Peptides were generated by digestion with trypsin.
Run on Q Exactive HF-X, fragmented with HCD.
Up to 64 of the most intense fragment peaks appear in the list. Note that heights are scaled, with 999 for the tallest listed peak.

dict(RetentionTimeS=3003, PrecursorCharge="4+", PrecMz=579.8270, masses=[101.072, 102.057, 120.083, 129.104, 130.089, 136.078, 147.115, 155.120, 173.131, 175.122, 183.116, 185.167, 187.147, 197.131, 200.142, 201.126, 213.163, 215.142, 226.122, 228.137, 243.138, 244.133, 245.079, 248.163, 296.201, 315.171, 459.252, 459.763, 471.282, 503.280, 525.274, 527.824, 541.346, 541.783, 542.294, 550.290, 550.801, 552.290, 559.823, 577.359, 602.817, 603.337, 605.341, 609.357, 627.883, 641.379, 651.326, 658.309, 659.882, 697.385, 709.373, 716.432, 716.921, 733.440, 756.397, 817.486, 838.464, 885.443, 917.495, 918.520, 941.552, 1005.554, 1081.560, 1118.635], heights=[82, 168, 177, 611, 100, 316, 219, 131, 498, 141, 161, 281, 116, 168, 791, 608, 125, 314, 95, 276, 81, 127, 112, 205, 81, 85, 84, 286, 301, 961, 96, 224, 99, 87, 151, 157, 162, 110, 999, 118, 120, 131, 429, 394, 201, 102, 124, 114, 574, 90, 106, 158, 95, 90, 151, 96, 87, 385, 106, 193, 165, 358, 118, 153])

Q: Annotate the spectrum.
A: y1 147.115; y2 248.163; y5 605.341; y6 733.440; y8 918.520; y8^2 459.763; y9 1005.554; y9^2 503.280; y10 1118.635; y10^2 559.823; y11^2 609.357; y12^2 659.882; y13^2 716.432; y15^2 838.464; b2 228.137; b7 756.397; b8 885.443; b10^2 550.290; y1-18 129.104; y1-17 130.089; y9-64 941.552; y9-64^2 471.282; y10-64^2 527.824; y11-64^2 577.359; y12-64^2 627.883; b5-17 525.274; b10-18 1081.560; b10-17^2 541.783; a2 200.142; a3 315.171; int TV-28 173.131; int TV-18 183.116; int VI-28 185.167; int LT-28 187.147; int LT-18 197.131; int TV 201.126; int VI 213.163; int LT 215.142; int EL 243.138; int DK 244.133; int DE 245.079; immonium Q 101.072; immonium E 102.057

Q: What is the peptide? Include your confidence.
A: NLDKAVDELTVISGQKPM[Oxidation]ITK
Probability: 0.99